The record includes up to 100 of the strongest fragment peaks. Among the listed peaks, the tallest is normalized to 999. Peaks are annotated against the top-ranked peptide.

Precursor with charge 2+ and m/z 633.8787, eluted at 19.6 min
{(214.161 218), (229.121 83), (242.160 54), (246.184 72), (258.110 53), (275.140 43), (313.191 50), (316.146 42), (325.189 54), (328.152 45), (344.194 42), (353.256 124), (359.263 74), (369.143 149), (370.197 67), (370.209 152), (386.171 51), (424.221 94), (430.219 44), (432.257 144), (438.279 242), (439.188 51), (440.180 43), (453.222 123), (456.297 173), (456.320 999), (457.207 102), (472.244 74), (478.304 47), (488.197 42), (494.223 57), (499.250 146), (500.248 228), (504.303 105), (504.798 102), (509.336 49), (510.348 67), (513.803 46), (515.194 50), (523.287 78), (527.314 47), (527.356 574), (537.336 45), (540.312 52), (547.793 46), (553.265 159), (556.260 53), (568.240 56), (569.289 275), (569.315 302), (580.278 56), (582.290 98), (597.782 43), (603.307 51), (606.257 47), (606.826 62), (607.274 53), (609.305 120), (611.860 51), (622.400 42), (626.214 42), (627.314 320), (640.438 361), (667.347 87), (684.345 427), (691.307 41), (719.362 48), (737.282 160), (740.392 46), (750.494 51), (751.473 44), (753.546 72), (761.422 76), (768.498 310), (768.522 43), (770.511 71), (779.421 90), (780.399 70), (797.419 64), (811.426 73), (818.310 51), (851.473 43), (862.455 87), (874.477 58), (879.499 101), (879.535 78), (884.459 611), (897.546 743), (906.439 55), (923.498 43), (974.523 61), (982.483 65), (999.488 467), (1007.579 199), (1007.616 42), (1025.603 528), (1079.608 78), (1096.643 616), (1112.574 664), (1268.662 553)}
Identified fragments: [(246.18, "y2 +VK"), (359.26, "y3 +L"), (456.32, "y4 +P"), (527.36, "y5 +A"), (640.44, "y6 +I"), (768.50, "y7 +Q"), (897.55, "y8 +E"), (1025.60, "y9 +Q"), (1096.64, "y10 +A"), (370.21, "b3 +(+57.02)-LAQ"), (499.25, "b4 +E"), (627.31, "b5 +Q"), (740.39, "b6 +I"), (811.43, "b7 +A"), (751.47, "y7-NH3"), (879.54, "y8-H2O"), (1007.58, "y9-H2O"), (504.30, "y9-H2O^2"), (504.80, "y9-NH3^2"), (1079.61, "y10-NH3"), (540.31, "y10-NH3^2"), (609.31, "b5-H2O"), (258.11, "int(QE)"), (457.21, "int(AQEQ)")]
Peptide call: (+57.02)-LAQEQIAPLVK
Confidence: 0.85
Competing matches: none of these - 0.15
PTMs: carbamidomethylation on the N-terminus
Molecular formula: C57H99N15O17
Theoretical neutral mass: 1265.7343 Da
Intensity explained: 41%
Bonds covered: 9 of 10
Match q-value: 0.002
Measured neutral mass: 1265.743 Da

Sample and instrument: The sample was digested using trypsin. Mass spectrometer: timsTOF Pro.